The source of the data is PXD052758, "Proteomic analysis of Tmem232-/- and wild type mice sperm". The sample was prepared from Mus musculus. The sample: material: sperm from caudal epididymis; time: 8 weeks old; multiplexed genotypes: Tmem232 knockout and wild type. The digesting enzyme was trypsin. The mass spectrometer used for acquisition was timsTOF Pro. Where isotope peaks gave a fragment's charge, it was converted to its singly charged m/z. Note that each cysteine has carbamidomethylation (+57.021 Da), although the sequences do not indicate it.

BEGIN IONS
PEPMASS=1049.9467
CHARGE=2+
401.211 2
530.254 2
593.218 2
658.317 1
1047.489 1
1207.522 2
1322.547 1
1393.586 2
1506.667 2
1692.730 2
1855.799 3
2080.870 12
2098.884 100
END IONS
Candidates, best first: {"ENYGELADCCTKQEPER": "99%"}
Molecular formula: C84H131N25O34S2
Calculated mass: 2097.8732 Da
Precursor mass error: +2.7 ppm
Matched intensity: 91%
Bond coverage: 10 of 16
Protein's organism: Mus musculus
Neutral mass: 2097.879 Da
Residues whose order the peaks leave open: E1-N2, G4-E5, C10-K12, P15-R17
Interpreted peaks: 401.21: y3+, 530.25: y4+, 593.22: b5+, 658.32: y5+, 1047.49: y8+, 1207.52: y9+, 1322.55: y10+, 1393.59: y11+, 1506.67: y12+, 1692.73: y14+, 1855.80: y15+, 2098.88: precursor+